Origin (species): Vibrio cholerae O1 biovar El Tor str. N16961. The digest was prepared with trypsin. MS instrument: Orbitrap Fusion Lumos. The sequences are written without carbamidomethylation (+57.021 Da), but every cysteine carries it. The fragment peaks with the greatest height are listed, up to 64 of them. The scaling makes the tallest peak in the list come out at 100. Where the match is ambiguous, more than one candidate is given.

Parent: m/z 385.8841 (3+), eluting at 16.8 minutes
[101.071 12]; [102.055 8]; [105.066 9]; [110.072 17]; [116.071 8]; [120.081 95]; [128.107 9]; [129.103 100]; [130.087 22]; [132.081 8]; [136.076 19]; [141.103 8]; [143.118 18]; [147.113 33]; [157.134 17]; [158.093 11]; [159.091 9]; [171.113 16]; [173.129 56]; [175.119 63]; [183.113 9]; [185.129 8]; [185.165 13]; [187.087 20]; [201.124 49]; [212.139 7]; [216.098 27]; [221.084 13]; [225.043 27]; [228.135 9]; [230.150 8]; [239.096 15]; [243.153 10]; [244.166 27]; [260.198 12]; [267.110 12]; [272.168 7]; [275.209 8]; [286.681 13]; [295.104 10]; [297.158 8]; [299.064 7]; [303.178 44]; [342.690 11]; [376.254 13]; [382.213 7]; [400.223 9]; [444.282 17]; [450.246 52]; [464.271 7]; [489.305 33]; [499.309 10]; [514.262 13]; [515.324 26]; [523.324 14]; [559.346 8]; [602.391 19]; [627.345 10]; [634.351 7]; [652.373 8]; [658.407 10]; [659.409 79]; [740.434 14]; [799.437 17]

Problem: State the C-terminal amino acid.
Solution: Lysine [K].

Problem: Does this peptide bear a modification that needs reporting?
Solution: Negative.

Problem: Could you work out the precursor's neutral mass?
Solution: It is 1154.630 Da, since (m/z − 1.00728) × 3 gives that value.

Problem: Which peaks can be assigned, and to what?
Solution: immonium E at 102.06, immonium F at 120.08, y1-H2O+ at 129.10, y1-NH3+ at 130.09, y1+ at 147.11, a2+ at 201.12, y2+ at 275.21, y3+ at 376.25, y6++ at 400.22, y7++ at 464.27, y4+ at 523.32, y5-H2O+ at 634.35, y5+ at 652.37, y6+ at 799.44

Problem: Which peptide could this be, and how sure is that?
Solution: DLKFEFTKK 99%

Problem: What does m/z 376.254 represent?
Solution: Identity of m/z 376.254: y3+ - the last 3 residues (TKK), charge 1+.

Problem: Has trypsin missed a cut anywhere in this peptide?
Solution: After K3 and K8; 2 in total.

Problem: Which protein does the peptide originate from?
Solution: Flagellin A (flaA, P0C6C3), residues 194 to 202.